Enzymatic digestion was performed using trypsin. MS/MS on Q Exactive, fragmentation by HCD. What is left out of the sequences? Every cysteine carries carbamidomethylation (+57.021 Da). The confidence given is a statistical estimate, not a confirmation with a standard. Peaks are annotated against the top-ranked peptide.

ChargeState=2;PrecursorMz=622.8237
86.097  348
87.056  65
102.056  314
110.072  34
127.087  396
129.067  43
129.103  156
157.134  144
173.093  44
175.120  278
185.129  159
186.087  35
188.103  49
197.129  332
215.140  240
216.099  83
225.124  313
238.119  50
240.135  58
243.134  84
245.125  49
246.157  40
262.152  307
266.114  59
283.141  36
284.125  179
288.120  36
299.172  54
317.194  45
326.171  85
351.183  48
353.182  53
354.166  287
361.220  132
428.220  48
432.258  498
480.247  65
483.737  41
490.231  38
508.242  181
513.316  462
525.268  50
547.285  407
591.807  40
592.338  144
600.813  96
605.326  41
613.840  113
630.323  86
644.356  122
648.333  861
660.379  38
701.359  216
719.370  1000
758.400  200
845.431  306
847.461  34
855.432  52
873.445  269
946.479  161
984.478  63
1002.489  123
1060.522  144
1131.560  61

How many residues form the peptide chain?
Length: 12 residues.

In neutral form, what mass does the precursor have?
1243.633 Da, found by subtracting 1.00728 from the m/z and multiplying the difference by 2.

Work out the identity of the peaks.
y1 +R (175.120), y2 +A (246.157), y3 +A (317.194), y5 +PV (513.316), y6 +M (644.356), y7 +N (758.400), y8 +S (845.431), y9 +T (946.479), y10 +N (1060.522), y11 +A (1131.560), b2 +IA (185.129), b3 +N (299.172), a2 (157.134), imm(L/I) (86.097), imm(N) (87.056)

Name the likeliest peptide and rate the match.
IANTSNMPVAAR - very likely, 90%